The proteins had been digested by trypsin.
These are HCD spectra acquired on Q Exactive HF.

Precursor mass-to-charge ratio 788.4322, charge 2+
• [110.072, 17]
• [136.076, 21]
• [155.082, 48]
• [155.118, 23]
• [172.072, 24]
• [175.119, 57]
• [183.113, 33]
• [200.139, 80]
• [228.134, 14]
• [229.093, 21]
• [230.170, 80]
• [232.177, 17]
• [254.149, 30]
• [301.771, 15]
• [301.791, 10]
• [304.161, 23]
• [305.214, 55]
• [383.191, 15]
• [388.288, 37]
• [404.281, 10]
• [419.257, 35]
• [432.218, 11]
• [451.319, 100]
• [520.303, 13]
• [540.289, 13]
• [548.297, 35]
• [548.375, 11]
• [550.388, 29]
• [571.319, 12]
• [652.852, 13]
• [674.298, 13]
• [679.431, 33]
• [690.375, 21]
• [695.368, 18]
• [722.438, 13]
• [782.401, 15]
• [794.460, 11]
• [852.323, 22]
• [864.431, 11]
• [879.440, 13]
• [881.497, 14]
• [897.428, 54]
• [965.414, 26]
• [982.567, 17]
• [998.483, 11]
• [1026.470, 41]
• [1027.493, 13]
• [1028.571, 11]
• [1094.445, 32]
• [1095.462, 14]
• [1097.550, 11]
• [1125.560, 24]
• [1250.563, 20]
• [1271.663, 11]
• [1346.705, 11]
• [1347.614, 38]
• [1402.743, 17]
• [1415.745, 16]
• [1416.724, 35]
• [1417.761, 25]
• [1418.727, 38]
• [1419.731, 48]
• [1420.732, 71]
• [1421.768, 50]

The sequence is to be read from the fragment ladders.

Precursor neutral mass is 1574.850 Da (m/z 788.4322, charge state 2+).

The y ladder begins at 19.018 (water plus a proton) and is read from the C-terminus:
y1 451.319: +432.301 = K(+304.21)
y2 550.388: +99.069 = V
y3 679.431: +129.043 = E
y4 794.460: +115.029 = D
y5 881.497: +87.037 = S
Delta mass, final y ion to intact peptide (MH+): 694.36 = an open gap

From a start of one proton (1.007), the b ions read from the N-terminal end:
b1 419.257: +418.250 = N with the terminal +304.21
b2 548.297: +129.040 = E
b3 695.368: +147.071 = F
b4 782.401: +87.033 = S
b5 897.428: +115.027 = D
b6 1026.470: +129.042 = E
MH+ less water exceeds the last b ion by 531.38, corresponding to a gap that fits K(+304.21) + V (order open)

The assignment is [+304.2071]-NEFSDEVK[+304.2071], and calculation gives its mass as 1574.844 Da.

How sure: almost certain, 99%
What each peak is:
451.32 y1
550.39 y2
679.43 y3
794.46 y4
881.50 y5
419.26 b1
548.30 b2
695.37 b3
782.40 b4
897.43 b5
1026.47 b6
520.30 a2
305.21 cleaved tag